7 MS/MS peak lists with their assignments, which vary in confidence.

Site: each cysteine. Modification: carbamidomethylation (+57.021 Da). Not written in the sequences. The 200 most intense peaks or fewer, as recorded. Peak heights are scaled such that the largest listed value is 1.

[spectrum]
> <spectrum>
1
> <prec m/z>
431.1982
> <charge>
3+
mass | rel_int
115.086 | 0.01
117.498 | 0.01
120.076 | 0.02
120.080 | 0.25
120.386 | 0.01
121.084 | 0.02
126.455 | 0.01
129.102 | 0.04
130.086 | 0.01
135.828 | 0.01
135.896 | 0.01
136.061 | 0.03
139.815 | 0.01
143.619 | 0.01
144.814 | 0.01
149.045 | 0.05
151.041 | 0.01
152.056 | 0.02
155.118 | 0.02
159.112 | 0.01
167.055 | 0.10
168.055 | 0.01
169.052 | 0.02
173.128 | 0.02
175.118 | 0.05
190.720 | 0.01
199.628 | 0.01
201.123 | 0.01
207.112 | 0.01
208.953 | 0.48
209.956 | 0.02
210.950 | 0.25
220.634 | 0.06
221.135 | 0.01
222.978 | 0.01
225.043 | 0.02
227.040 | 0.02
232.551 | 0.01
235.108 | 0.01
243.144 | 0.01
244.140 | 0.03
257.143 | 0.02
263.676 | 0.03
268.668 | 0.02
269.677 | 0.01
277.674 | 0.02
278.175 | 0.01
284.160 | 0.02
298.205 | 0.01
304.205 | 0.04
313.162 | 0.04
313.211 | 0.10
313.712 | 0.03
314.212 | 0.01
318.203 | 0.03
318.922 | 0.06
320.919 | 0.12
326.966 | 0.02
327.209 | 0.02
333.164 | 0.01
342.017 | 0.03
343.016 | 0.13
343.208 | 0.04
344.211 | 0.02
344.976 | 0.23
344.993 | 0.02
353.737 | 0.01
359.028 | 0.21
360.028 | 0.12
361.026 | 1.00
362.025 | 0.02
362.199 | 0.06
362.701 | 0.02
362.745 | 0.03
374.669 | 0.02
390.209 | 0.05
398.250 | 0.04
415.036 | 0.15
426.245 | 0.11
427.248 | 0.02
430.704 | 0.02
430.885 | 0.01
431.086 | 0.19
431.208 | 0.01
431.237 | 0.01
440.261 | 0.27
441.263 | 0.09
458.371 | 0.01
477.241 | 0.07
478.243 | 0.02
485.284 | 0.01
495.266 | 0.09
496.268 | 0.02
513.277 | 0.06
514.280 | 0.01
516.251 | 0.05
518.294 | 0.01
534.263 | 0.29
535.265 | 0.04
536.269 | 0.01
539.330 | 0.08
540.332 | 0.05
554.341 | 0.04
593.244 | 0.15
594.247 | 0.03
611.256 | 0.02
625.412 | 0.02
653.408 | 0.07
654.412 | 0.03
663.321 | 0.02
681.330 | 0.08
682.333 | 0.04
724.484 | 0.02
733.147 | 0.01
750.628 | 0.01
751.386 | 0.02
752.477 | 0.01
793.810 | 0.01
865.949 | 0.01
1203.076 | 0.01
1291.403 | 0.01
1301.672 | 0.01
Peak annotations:
m/z 175.118: y1
m/z 390.209: y3
m/z 477.241: y4
m/z 534.263: y5
m/z 681.330: y6
m/z 244.140: b2
m/z 611.256: b5
m/z 516.251: y5-H2O
m/z 663.321: y6-H2O
m/z 313.162: b3-H3PO4
m/z 426.245: b4-H3PO4
m/z 513.277: b5-H3PO4
m/z 593.244: b5-H2O
m/z 257.143: b5-H3PO4^2
m/z 120.080: Imm-F
m/z 121.084: Imm-F+i
m/z 427.248: b4-H3PO4+i
m/z 478.243: y4+i
m/z 514.280: b5-H3PO4+i
m/z 535.265: y5+i
m/z 536.269: y5+2i
m/z 594.247: b5-H2O+i
m/z 682.333: y6+i
Matches:
1. RSS[+79.9663]ISFGSSQR (prob. 85%)
2. RSSIS[+79.9663]FGSSQR (prob. 5%)
3. RS[+79.9663]SISFGSSQR (prob. 5%)
The fragments leave the site open.
Measured neutral mass: 1290.573 Da
Residues the ladder does not order: R1-S2, S3-S5, S9-Q10

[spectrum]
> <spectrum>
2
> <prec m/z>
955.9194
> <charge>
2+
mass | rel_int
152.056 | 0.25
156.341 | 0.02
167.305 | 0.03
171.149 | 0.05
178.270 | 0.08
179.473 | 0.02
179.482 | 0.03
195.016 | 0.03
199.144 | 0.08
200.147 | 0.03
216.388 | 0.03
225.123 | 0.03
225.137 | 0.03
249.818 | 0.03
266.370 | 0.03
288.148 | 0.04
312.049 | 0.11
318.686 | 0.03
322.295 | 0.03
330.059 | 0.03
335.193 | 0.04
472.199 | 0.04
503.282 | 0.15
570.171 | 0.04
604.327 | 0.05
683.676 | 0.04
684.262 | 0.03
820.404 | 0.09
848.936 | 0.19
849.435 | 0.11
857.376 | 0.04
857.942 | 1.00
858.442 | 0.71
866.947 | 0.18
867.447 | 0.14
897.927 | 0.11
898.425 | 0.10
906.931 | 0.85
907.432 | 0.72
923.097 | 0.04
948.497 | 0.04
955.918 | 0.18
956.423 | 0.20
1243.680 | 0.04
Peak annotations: no ion series assigned
Matches: not identified
Measured neutral mass: 1909.824 Da

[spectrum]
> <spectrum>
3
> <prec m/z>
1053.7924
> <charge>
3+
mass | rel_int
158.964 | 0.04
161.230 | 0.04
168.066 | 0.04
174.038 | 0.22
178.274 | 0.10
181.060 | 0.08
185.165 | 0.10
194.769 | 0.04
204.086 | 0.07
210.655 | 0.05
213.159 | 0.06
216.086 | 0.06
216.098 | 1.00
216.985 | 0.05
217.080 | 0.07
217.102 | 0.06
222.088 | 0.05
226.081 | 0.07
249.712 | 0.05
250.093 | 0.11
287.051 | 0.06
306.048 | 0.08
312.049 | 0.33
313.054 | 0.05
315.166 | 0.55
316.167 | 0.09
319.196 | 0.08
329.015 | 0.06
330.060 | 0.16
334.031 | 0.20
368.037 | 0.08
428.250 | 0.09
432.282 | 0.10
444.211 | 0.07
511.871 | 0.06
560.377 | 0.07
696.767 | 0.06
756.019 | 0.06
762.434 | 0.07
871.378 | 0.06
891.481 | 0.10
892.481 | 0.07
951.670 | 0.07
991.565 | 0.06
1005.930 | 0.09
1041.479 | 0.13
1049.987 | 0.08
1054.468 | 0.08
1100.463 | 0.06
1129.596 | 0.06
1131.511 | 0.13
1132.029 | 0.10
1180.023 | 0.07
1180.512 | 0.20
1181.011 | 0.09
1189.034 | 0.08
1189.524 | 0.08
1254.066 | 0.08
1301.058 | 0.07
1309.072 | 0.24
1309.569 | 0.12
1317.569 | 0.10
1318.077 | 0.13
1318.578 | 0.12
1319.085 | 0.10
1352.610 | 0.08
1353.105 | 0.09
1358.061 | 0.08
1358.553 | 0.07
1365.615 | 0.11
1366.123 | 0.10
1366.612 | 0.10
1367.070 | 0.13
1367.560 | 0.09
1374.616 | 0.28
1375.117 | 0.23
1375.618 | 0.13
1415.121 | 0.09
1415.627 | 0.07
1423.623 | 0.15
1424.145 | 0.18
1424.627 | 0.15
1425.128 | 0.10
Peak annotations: no ion series assigned
Matches: no peptide assigned
Measured neutral mass: 3158.355 Da

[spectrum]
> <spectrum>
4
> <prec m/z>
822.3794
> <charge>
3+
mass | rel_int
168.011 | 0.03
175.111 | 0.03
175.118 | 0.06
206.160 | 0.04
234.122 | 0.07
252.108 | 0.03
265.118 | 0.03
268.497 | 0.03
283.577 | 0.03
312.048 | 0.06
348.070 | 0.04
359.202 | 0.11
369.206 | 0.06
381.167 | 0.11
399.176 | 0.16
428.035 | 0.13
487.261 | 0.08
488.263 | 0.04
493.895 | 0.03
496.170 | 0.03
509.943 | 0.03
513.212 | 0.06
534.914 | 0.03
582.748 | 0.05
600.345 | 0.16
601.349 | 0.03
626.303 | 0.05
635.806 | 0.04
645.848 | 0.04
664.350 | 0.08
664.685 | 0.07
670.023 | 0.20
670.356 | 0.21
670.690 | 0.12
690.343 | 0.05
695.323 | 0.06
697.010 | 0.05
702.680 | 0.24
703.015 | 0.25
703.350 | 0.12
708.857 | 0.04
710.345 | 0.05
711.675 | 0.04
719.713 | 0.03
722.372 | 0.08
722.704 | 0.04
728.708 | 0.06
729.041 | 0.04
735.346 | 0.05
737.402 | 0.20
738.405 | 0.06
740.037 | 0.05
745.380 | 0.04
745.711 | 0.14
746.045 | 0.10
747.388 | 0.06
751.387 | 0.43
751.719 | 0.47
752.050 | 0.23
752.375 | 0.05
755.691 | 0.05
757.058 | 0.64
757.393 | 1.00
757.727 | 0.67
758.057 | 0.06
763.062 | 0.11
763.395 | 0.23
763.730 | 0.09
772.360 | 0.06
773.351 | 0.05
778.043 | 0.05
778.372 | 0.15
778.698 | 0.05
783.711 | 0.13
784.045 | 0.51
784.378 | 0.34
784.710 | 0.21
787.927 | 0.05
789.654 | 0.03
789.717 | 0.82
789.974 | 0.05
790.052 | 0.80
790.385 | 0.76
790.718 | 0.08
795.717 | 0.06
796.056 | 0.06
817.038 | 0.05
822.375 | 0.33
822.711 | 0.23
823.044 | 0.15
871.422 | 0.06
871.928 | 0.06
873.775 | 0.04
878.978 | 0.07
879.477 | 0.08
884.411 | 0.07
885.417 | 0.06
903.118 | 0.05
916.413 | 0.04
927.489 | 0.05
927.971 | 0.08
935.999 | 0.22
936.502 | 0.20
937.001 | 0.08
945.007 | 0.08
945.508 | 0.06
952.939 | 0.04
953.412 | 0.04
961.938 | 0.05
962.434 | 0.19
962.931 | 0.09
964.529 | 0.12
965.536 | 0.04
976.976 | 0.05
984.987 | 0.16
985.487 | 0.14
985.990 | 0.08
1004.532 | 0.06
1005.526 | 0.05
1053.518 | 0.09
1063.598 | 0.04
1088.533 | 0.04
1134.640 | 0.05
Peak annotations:
m/z 175.118: y1
m/z 359.202: y3
m/z 487.261: y4
m/z 600.345: y5
m/z 737.402: y6
m/z 369.206: y6^2
m/z 964.529: y8
m/z 1063.598: y9
m/z 1134.640: y10
m/z 735.346: y18^3
m/z 399.176: b3
m/z 626.303: b5
m/z 582.748: b9^2
m/z 645.848: y12-H3PO4^2
m/z 787.927: y14-H3PO4^2
m/z 871.422: y15-H3PO4^2
m/z 927.971: y16-H3PO4^2
m/z 984.987: y17-H3PO4^2
m/z 381.167: b3-H2O
m/z 695.323: b6-H3PO4
m/z 884.411: b15-H3PO4^2
m/z 234.122: a2
m/z 789.717: p-H3PO4^3
m/z 822.375: p^3
m/z 488.263: y4+i
m/z 601.349: y5+i
m/z 738.405: y6+i
m/z 790.052: p-H3PO4^3+i
m/z 790.385: p-H3PO4^3+2i
m/z 790.718: p-H3PO4^3+3i
m/z 822.711: p^3+i
m/z 823.044: p^3+2i
m/z 871.928: y15-H3PO4^2+i
m/z 965.536: y8+i
m/z 985.487: y17-H3PO4^2+i
m/z 985.990: y17-H3PO4^2+2i
Matches:
1. NFHNLS[+79.9663]QRSS[+79.9663]AVNLHLQPSR (prob. 65%)
2. NFHNLS[+79.9663]QRS[+79.9663]SAVNLHLQPSR (prob. 25%)
The fragments leave the site open.
Measured neutral mass: 2464.116 Da

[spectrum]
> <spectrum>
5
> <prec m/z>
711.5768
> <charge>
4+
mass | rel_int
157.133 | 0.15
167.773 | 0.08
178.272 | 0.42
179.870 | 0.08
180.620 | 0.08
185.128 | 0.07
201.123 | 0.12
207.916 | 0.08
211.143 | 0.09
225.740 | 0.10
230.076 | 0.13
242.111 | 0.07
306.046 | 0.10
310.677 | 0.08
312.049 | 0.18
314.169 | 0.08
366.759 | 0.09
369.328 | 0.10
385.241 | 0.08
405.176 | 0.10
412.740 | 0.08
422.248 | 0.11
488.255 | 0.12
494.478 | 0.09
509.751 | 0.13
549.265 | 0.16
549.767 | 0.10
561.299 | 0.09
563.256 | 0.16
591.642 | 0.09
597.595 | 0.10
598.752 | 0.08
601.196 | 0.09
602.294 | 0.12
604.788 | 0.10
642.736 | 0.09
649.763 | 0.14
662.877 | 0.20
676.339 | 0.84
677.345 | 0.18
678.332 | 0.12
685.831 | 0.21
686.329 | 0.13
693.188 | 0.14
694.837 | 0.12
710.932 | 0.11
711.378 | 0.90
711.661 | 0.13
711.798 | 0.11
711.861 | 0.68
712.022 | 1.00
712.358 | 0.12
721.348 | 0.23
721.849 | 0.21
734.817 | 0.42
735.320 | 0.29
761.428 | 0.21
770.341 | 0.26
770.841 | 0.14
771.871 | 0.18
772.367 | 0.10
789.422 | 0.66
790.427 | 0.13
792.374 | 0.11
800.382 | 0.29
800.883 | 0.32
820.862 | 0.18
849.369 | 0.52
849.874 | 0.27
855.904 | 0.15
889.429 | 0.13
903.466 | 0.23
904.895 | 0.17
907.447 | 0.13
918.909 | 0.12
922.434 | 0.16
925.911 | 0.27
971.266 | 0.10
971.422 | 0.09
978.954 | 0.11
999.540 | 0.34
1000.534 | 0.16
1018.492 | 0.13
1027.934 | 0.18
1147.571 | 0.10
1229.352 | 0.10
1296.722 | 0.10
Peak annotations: no ion series assigned
Matches: unidentified
Measured neutral mass: 2842.278 Da

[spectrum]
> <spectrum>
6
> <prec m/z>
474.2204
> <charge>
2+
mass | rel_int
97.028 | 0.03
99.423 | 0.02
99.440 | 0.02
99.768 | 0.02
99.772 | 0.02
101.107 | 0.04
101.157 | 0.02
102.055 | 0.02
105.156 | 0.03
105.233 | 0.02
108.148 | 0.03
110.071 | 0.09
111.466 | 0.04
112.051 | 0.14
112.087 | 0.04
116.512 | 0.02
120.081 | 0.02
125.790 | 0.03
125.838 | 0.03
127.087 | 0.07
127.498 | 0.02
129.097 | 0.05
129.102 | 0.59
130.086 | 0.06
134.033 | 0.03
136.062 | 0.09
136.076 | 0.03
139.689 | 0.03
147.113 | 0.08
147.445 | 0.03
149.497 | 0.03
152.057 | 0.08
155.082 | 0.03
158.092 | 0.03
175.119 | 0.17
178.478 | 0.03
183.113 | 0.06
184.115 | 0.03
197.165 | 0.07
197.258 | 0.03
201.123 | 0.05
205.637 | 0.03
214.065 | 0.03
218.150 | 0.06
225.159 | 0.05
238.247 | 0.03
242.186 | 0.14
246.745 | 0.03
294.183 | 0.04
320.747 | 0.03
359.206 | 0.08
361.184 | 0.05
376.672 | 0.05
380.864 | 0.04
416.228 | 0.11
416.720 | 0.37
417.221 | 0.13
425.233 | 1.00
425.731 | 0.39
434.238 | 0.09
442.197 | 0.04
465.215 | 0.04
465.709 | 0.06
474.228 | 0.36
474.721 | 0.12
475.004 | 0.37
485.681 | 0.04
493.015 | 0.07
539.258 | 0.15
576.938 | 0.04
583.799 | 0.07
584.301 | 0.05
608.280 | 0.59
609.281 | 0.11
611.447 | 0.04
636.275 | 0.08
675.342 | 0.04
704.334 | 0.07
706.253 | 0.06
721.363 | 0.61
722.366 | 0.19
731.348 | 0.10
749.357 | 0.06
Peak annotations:
m/z 175.119: y1
m/z 539.258: y4
m/z 706.253: y5
m/z 242.186: b2
m/z 158.092: y1-NH3
m/z 608.280: y5-H3PO4
m/z 721.363: y6-H3PO4
m/z 361.184: y6-H3PO4^2
m/z 225.159: b2-NH3
m/z 675.342: b6-H3PO4
m/z 101.107: a1
m/z 425.233: p-H3PO4^2
m/z 465.215: p-H2O^2
m/z 465.709: p-NH3^2
m/z 474.228: p^2
m/z 112.087: Imm-R-NH3
m/z 136.076: Imm-Y
m/z 425.731: p-H3PO4^2+i
m/z 474.721: p^2+i
m/z 609.281: y5-H3PO4+i
m/z 722.366: y6-H3PO4+i
Matches:
1. KLS[+79.9663]NYSR (prob. 99%)
Measured neutral mass: 946.426 Da
Residues the ladder does not order: K1-L2, N4-S6

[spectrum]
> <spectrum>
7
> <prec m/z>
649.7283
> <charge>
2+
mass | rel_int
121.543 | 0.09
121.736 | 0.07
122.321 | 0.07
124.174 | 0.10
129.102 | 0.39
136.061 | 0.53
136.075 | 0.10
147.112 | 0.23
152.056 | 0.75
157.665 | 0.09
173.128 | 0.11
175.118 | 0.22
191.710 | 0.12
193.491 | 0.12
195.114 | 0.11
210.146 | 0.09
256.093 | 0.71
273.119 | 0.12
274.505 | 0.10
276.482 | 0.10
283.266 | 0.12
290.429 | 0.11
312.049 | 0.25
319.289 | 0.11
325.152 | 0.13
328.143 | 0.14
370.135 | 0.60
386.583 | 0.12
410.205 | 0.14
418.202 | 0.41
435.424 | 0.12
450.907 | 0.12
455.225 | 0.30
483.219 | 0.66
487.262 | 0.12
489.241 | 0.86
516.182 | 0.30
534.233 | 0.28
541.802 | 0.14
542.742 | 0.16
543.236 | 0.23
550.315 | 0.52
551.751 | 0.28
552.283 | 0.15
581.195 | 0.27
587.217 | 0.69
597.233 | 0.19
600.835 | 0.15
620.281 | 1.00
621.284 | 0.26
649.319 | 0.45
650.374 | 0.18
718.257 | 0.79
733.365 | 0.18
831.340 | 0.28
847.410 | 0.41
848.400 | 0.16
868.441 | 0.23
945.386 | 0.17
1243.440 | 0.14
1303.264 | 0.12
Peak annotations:
m/z 175.118: y1
m/z 516.182: y4
m/z 587.217: y5
m/z 718.257: y6
m/z 831.340: y7
m/z 945.386: y8
m/z 581.195: b5
m/z 418.202: y4-H3PO4
m/z 489.241: y5-H3PO4
m/z 620.281: y6-H3PO4
m/z 733.365: y7-H3PO4
m/z 847.410: y8-H3PO4
m/z 256.093: b3-H3PO4
m/z 370.135: b4-H3PO4
m/z 483.219: b5-H3PO4
m/z 621.284: y6-H3PO4+i
m/z 848.400: y8-H3PO4+i
Matches:
1. S[+79.9663]ADNLMASSS[+79.9663]R (prob. 60%)
2. S[+79.9663]ADNLMASS[+79.9663]SR (prob. 25%)
3. S[+79.9663]ADNLMAS[+79.9663]SSR (prob. 15%)
The fragments leave the site open.
Measured neutral mass: 1297.442 Da

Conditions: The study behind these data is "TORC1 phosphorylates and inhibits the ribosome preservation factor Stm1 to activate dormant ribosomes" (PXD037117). Organisms in this study: Saccharomyces cerevisiae and Homo sapiens. Run on Orbitrap Fusion Lumos.